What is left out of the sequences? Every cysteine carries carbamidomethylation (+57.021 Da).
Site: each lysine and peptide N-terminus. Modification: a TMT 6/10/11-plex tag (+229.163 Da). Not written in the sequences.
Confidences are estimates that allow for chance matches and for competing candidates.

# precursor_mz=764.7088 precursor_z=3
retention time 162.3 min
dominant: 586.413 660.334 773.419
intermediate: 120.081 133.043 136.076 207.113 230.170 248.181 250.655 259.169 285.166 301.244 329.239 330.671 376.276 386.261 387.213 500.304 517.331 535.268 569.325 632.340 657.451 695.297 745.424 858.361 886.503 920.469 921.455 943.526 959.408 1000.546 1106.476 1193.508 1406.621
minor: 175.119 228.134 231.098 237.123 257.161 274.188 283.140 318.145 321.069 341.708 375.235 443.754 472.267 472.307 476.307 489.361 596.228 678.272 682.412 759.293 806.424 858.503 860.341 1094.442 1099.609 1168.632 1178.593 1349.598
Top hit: VGNCLIGGVSFTYCCTRV
Confidence: confident
PTMs: only the fixed ones
Formula: C95[13C]4H159N26[15N]O29S3
Intensity explained: 64%
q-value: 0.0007
Protein: Defensin alpha 4 (DEFA4, P12838)
Protein's organism: Homo sapiens
Neutral mass: 2291.105 Da
Labelled peaks: F immonium = 120.081 | C(cam) immonium = 133.043 | Y immonium = 136.076 | internal-IGG = 228.134 | intact tag = 230.170 | y2-NH3 = 257.161 | y2 = 274.188 | a1 = 301.244 | internal-CC = 321.069 | b1 = 329.239 | y3 = 375.235 | b2 = 386.261 | a3 = 472.307 | b3 = 500.304 | y4 = 535.268 | a4 = 632.340 | b4 = 660.334 | y5-NH3 = 678.272 | y5 = 695.297 | a5 = 745.424 | b5 = 773.419 | y6 = 858.361 | a6 = 858.503 | b6 = 886.503 | b7 = 943.526 | y7 = 959.408 | b8 = 1000.546 | b9 = 1099.609 | y8 = 1106.476 | b10-H2O = 1168.632 | y9 = 1193.508 | y11 = 1349.598 | y12 = 1406.621

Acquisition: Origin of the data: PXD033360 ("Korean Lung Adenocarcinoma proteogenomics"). The sample was prepared from Homo sapiens. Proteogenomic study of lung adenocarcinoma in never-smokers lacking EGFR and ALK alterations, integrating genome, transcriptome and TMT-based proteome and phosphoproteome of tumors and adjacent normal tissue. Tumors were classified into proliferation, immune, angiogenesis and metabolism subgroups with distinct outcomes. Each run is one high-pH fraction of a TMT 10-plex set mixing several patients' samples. Sample conditions: material: lung tissue; clinical group: never-smoker lung adenocarcinoma without EGFR or ALK alteration; extract: tryptic peptides, high-pH reversed-phase fraction, global proteome; fraction: 17. The proteins underwent trypsin digestion. Spectra from Q Exactive, fragmentation method HCD.